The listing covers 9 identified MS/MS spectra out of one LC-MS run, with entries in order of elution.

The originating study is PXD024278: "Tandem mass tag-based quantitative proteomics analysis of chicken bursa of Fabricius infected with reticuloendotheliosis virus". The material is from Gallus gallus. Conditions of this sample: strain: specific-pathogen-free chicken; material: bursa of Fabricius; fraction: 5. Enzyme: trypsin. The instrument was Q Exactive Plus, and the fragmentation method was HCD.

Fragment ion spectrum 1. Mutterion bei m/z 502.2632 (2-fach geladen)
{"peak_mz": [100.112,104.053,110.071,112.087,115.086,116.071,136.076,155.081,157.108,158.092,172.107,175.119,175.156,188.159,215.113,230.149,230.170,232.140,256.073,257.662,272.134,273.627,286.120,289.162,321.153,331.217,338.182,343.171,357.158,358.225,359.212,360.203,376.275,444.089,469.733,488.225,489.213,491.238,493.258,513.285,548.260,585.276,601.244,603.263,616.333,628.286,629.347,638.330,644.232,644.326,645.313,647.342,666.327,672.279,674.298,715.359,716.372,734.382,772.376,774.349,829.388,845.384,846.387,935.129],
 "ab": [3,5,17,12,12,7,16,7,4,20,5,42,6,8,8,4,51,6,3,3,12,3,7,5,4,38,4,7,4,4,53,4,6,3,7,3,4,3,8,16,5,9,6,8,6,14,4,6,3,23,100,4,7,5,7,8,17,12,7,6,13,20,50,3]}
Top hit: [+229.1629]-EPGMAGGR
Estimated confidence: 99%
Calculated monoisotopic mass: 1002.5120 Da | Error: -0.1 ppm
Annotated peaks:
y7: 645.313
b1: 359.212
intact tag: 230.170
y1: 175.119
a1: 331.217
b4: 644.326
y1-NH3: 158.092
b3: 513.285
y7-NH3: 628.286
imm(R-NH3): 112.087
y3-NH3: 272.134
y2-NH3: 215.113
b5: 715.359
p-H2O++: 493.258
internal-PGM: 286.120
internal-PG: 155.081
y4-NH3: 343.171
y2: 232.140
a4: 616.333
y6: 548.260
imm(M): 104.053
y3: 289.162
y4: 360.203
internal-PGMA: 357.158
y1-H2O: 157.108
y5: 491.238

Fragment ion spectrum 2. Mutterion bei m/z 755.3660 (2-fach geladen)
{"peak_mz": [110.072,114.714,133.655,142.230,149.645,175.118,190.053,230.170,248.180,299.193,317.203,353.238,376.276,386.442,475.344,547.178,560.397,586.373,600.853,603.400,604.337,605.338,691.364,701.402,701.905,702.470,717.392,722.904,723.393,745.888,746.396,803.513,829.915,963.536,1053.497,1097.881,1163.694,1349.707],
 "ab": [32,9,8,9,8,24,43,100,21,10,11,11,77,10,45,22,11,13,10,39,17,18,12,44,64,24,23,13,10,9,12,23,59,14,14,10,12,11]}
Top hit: [+42.0106]-M[+15.9949]DNQC[+57.0215]TVQVK[+229.1629]
Estimated confidence: 99%
Calculated monoisotopic mass: 1508.7166 Da | Error: +0.6 ppm
Annotated peaks:
intact tag: 230.170
y1: 376.276
y2: 475.344
b1: 190.053
y3: 603.400
y4: 702.470
y5: 803.513
b4: 547.178
y6: 963.536
y3-NH3: 586.373

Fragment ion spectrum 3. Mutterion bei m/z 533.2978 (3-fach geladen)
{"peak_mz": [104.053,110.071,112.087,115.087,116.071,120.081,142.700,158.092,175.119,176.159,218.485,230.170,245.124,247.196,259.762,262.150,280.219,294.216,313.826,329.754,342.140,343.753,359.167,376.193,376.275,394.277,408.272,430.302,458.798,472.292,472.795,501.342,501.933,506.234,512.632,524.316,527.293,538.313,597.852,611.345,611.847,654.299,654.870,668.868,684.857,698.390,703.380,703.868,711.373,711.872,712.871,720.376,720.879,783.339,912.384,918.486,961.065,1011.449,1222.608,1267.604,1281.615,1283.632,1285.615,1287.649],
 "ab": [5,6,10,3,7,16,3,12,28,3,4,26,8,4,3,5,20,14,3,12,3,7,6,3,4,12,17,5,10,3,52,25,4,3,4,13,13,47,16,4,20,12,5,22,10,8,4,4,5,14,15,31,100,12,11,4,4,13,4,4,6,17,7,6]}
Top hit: [+229.1629]-K[+229.1629]VEEMFNSR
Estimated confidence: 99%
Calculated monoisotopic mass: 1596.8700 Da | Error: +1.0 ppm
Annotated peaks:
b4++: 472.795
b5++: 538.313
y1: 175.119
intact tag: 230.170
b7++: 668.868
b6++: 611.847
b3++: 408.272
imm(F): 120.081
b1++: 294.216
p-H2O+++: 527.293
y8: 1011.449
y6: 783.339
y5: 654.299
y1-NH3: 158.092
y7: 912.384
imm(R-NH3): 112.087
y2-NH3: 245.124
b2++: 343.753
y3-NH3: 359.167
imm(M): 104.053
y2: 262.150
b8-H2O++: 703.380
b8-NH3++: 703.868
y3: 376.193
y8++: 506.234

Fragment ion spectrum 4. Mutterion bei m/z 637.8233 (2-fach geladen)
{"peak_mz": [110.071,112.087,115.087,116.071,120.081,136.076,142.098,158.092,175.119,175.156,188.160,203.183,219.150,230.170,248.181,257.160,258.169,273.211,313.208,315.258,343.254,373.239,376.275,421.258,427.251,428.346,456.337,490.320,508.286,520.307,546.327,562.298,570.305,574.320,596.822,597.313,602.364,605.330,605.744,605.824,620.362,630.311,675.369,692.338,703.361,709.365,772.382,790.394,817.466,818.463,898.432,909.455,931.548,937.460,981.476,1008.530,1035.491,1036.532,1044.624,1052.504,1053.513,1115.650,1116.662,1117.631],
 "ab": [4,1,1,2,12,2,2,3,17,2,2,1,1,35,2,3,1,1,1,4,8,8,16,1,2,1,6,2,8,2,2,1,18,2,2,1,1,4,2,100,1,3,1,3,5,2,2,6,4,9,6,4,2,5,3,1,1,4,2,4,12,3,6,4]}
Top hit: [+229.1629]-M[+15.9949]NFESFVR
Estimated confidence: 90%
Calculated monoisotopic mass: 1273.6328 Da | Error: -0.6 ppm
Annotated peaks:
p-CH4SO++: 605.824
intact tag: 230.170
y1: 175.119
imm(F): 120.081
y4: 508.286
b5-CH4SO: 790.394
y7: 898.432
b4-CH4SO: 703.361
b6-CH4SO: 937.460
b7-CH4SO: 1036.532
y1-NH3: 158.092
y2-NH3: 257.160
b3-CH4SO: 574.320
b2-CH4SO: 427.251
y3: 421.258
imm(R-NH3): 112.087

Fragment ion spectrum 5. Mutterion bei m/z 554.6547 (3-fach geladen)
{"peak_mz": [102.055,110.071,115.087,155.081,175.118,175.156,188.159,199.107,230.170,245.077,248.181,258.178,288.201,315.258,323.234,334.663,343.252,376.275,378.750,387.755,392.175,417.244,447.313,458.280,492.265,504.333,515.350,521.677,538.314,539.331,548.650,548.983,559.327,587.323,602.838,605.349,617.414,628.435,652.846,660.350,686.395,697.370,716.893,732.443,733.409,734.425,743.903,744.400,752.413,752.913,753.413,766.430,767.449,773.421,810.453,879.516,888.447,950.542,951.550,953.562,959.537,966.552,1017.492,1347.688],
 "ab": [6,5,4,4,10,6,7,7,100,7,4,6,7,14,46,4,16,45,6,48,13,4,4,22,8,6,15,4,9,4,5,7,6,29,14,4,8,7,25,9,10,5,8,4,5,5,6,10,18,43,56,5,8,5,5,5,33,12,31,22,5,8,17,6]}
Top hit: [+229.1629]-LDEVSDELRK[+229.1629]
Estimated confidence: 99%
Calculated monoisotopic mass: 1660.9401 Da | Error: +1.3 ppm
Annotated peaks:
intact tag: 230.170
y4++: 387.755
y3++: 323.234
y1: 376.275
b6: 888.447
b3: 587.323
b2: 458.280
b7: 1017.492
b1: 343.252
y2-NH3: 515.350
y8++: 602.838
a1: 315.258
b4: 686.395
y9++: 660.350
y7++: 538.314
y3-NH3: 628.435
p-NH3+++: 548.983
internal-DE: 245.077
y4-H2O++: 378.750
imm(E): 102.055
y2-NH3++: 258.178
a3: 559.327
y6-NH3: 959.537
p-H2O+++: 548.650
b5: 773.421

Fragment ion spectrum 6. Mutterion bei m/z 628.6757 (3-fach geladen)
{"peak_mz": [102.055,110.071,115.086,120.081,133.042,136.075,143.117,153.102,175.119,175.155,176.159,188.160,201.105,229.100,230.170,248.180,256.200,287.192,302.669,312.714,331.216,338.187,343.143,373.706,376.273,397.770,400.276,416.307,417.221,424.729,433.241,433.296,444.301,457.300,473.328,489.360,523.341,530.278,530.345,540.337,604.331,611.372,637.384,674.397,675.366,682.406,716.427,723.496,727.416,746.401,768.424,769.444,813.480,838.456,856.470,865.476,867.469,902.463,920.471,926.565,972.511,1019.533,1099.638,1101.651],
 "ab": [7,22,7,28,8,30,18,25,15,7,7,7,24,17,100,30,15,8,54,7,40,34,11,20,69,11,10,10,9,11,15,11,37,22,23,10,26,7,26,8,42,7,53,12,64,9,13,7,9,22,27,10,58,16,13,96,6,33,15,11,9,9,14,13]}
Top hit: [+229.1629]-GIGM[+15.9949]AASSVPMNFK[+229.1629]
Estimated confidence: 99%
Calculated monoisotopic mass: 1883.0051 Da | Error: +0.1 ppm
Annotated peaks:
intact tag: 230.170
y5: 865.476
y1: 376.273
b5: 675.366
y3: 637.384
b4: 604.331
b8-H2O: 902.463
imm(F): 120.081
y4: 768.424
y2: 523.341
b3: 457.300
b6: 746.401
y5++: 433.241
b8: 920.471
b8-CH4SO: 856.470
y5-NH3++: 424.729
internal-PMN: 343.143
b2: 400.276
b9: 1019.533
b6-CH4SO: 682.406
b1: 287.192
b5-CH4SO: 611.372
Probably co-isolated: [+229.1629]-TLPWGPK[+229.1629] [z=2] - b2 444.301, y2 473.328, y3 530.345, y4 716.427, y5 813.480, y6 926.565

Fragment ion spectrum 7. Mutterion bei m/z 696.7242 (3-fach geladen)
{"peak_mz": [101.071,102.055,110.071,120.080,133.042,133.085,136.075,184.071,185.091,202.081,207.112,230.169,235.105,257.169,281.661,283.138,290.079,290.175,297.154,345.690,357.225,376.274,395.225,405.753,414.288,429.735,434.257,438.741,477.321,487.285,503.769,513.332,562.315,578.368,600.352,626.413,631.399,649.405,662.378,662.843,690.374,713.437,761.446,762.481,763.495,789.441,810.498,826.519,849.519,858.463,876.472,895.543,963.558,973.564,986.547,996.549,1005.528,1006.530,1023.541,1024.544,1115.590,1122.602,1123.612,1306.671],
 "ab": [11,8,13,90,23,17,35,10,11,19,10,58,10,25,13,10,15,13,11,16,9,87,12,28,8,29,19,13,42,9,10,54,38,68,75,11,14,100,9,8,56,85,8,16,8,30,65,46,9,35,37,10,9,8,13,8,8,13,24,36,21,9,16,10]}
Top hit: [+229.1629]-ALADIIC[+57.0215]EYPSIHK[+229.1629]
Estimated confidence: 99%
Calculated monoisotopic mass: 2087.1491 Da | Error: +0.8 ppm
Annotated peaks:
y1: 376.274
b5: 713.437
b4: 600.352
y5: 810.498
intact tag: 230.169
y2: 513.332
b6: 826.519
imm(Y): 136.075
y5++: 405.753
y2++: 257.169
imm(C(cam)): 133.042
b8: 1115.590
imm(H): 110.071
b7: 986.547
y3: 626.413
y4++: 357.225
y6++: 487.285
imm(E): 102.055
b2: 414.288
y6: 973.564

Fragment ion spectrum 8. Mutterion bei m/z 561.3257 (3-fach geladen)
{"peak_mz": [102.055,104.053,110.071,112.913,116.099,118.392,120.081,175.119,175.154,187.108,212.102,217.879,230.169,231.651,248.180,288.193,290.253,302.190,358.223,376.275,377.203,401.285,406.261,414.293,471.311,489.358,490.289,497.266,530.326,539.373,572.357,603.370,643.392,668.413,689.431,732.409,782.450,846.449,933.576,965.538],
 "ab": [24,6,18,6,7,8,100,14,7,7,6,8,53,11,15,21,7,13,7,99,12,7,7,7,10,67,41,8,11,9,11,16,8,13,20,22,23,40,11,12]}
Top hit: [+229.1629]-M[+15.9949]IIENFEALK[+229.1629]
Estimated confidence: 99%
Calculated monoisotopic mass: 1680.9526 Da | Error: +1.6 ppm
Annotated peaks:
imm(F): 120.081
y1: 376.275
y2: 489.358
intact tag: 230.169
b2: 490.289
b5: 846.449
imm(E): 102.055
b4: 732.409
y4: 689.431
b3: 603.370
b4-CH4SO: 668.413
b1: 377.203
b3-CH4SO: 539.373
imm(M): 104.053

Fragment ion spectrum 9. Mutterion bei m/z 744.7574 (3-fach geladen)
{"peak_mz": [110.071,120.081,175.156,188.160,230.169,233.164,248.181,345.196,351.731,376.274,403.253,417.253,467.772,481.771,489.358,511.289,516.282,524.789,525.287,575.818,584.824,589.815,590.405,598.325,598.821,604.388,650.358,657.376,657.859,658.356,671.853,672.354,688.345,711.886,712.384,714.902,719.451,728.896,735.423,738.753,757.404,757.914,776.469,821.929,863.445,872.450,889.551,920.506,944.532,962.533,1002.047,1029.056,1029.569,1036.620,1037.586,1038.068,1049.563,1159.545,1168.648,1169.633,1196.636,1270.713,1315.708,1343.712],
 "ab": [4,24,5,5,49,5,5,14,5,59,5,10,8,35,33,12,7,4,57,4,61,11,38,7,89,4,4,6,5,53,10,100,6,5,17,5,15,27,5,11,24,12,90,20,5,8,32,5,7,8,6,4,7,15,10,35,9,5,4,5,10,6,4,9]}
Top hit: [+229.1629]-DK[+229.1629]MESFFLGETLK[+229.1629]
Estimated confidence: 99%
Calculated monoisotopic mass: 2231.2480 Da | Error: +1.0 ppm
Annotated peaks:
b7++: 672.354
y5: 776.469
b6++: 598.821
y1: 376.274
b5++: 525.287
intact tag: 230.169
y3: 590.405
b4++: 481.771
y2: 489.358
y6: 889.551
b8++: 728.896
b9++: 757.404
imm(F): 120.081
b10++: 821.929
y7: 1036.620
y4: 719.451
b1: 345.196
p-H2O+++: 738.753
b6-H2O++: 589.815
b3++: 417.253
b6: 1196.636
b7: 1343.712
b5: 1049.563
b4: 962.533
b11++: 872.450
b5-H2O++: 516.282
y12++: 944.532
y9: 1270.713
b11-H2O++: 863.445
b2++: 351.731
a7: 1315.708